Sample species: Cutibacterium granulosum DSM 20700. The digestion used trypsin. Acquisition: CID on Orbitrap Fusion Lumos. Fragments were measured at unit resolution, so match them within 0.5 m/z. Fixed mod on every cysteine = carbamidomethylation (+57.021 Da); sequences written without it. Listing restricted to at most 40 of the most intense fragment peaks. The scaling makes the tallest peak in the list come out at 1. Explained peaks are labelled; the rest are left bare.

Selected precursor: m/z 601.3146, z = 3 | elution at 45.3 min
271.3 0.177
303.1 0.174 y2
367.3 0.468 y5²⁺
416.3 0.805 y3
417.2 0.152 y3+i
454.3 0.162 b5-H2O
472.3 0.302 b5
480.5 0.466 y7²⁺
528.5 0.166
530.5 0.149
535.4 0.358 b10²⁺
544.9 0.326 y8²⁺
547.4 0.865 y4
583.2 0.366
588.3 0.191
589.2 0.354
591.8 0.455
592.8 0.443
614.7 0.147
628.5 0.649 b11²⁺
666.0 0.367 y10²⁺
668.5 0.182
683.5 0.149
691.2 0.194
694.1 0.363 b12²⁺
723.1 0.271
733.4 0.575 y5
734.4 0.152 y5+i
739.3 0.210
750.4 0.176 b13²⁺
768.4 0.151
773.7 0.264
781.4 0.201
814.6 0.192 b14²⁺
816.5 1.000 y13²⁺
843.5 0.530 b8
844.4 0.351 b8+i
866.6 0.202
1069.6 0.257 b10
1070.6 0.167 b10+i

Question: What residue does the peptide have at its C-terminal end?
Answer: R = arginine.

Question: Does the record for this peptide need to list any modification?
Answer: None to report.

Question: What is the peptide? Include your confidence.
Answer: GISTLKNEPEWMLQR
Conf.: almost certain
Also possible: none found

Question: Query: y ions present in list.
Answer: y2, y3, y4, y5, y7, y8, y10 and y13.

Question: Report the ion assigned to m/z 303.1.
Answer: m/z 303.1 is y2: the last 2 residues (QR), charge 1+.